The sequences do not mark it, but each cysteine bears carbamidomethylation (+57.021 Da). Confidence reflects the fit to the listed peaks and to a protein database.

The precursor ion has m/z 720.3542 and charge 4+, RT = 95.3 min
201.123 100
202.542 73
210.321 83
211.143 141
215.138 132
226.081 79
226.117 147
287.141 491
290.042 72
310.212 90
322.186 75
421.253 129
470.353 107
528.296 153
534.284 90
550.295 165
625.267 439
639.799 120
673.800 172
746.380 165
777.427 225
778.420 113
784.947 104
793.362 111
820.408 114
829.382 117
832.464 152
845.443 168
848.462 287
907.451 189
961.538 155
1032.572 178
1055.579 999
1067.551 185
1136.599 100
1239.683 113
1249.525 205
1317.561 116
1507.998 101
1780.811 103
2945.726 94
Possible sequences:
  TFFHGHSYTGNPLGCAVALANLEVFR: 90%
Chemical formula: C131H192N36O36S
Matched intensity: 32%
Bonds covered: 9 of 25
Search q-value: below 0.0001
Protein's organism: Nitrospira moscoviensis
Fragment assignments:
201.123 100 none
202.542 73 none
210.321 83 none
211.143 141 none
215.138 132 none
226.081 79 none
226.117 147 none
287.141 491 none
290.042 72 none
310.212 90 none
322.186 75 y2
421.253 129 y3
470.353 107 none
528.296 153 none
534.284 90 none
550.295 165 y4
625.267 439 b11++
639.799 120 none
673.800 172 b12++
746.380 165 none
777.427 225 y6
778.420 113 none
784.947 104 none
793.362 111 none
820.408 114 none
829.382 117 none
832.464 152 none
845.443 168 none
848.462 287 y7
907.451 189 none
961.538 155 y8
1032.572 178 y9
1055.579 999 none
1067.551 185 y20-H2O++
1136.599 100 none
1239.683 113 none
1249.525 205 b11
1317.561 116 none
1507.998 101 none
1780.811 103 none
2945.726 94 none

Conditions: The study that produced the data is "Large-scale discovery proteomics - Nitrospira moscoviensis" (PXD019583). The biological source of the sample is Nitrospira moscoviensis. Deep discovery proteomics of the nitrite-oxidizing bacterium Nitrospira moscoviensis grown on nitrite in a membrane bioreactor, to confirm expression of a genome-scale metabolic model. A soluble/whole-cell protein digest was split into 8 high pH reversed-phase fractions, and a membrane protein fraction was digested with five protease schemes; each was injected in duplicate. Recorded for this sample: run type: fraction series; strain: M-1; genome: NZ_CP011801.1; material: cells; medium: NOB mineral salts medium with nitrite; setting: membrane bioreactor, steady state; extract: soluble protein fraction, high pH reversed-phase fractionated; fraction: high pH fraction 8. The peptides come from proteins digested with trypsin. Which instrument? Q Exactive.